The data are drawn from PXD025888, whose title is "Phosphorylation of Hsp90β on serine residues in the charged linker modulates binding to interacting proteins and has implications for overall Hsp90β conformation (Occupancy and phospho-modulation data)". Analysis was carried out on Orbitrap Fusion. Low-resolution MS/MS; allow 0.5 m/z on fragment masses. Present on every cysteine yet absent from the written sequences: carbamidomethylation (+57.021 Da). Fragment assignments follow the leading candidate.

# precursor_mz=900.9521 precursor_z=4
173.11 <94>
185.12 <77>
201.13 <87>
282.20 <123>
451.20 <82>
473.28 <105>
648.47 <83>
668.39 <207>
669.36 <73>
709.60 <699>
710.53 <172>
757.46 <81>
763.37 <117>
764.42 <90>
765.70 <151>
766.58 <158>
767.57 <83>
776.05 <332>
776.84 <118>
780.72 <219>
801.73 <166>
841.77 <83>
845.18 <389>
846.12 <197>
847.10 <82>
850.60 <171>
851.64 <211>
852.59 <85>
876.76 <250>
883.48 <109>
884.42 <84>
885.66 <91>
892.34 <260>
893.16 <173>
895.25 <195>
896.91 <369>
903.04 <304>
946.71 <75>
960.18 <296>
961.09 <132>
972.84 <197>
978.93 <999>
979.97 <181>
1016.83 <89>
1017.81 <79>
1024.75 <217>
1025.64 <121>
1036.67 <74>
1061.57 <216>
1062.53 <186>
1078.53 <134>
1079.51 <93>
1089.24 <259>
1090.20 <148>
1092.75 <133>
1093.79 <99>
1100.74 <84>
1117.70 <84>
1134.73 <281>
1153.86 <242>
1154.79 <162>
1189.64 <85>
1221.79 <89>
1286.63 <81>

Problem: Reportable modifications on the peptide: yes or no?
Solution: Yep: a heavy SILAC label on K5, a heavy SILAC label on K8, a heavy SILAC label on K11, a heavy SILAC label on R29 and a heavy SILAC label on R32.

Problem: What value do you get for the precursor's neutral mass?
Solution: Take the m/z, subtract 1.00728, multiply what remains by 4, and you get 3599.779 Da.

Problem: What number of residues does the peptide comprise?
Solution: 32 residues in total.

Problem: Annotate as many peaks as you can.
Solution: [(978.93, "y26^3+"), (709.60, "y13^2+"), (845.18, "y16^2+"), (960.18, "y18^2+"), (1089.24, "y20^2+"), (1153.86, "y21^2+"), (1024.75, "y19^2+"), (668.39, "b6"), (801.73, "y15^2+"), (1078.53, "b29^3+"), (1092.75, "b19^2+"), (883.48, "b8-H2O"), (173.11, "a2"), (1221.79, "y22^2+"), (201.13, "b2"), (1100.74, "y29^3+"), (648.47, "b11^2+"), (451.20, "b8^2+"), (1286.63, "y23^2+"), (185.12, "y1"), (669.36, "b6 iso1")]

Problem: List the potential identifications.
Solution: VTTDK[Label:13C(6)15N(2)]DPK[Label:13C(6)15N(2)]EEK[Label:13C(6)15N(2)]EEEDDSALPQEVSIAASR[Label:13C(6)15N(4)]PSR[Label:13C(6)15N(4)]
Posterior probability: 99%
Alternatives: none

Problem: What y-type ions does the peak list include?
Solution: y1, y13, y15, y16, y18, y19, y20, y21, y22, y23, y26 and y29.

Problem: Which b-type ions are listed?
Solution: b2, b6, b8, b11, b19 and b29.

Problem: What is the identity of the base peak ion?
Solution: Identity of m/z 978.93: y26^3+ - the last 26 residues (PKEEKEEEDDSALPQEVSIAASRPSR), charge 3+.

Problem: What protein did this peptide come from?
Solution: E3 ubiquitin-protein ligase ZFP91 (ZFP91, Q96JP5), residues 119 to 150.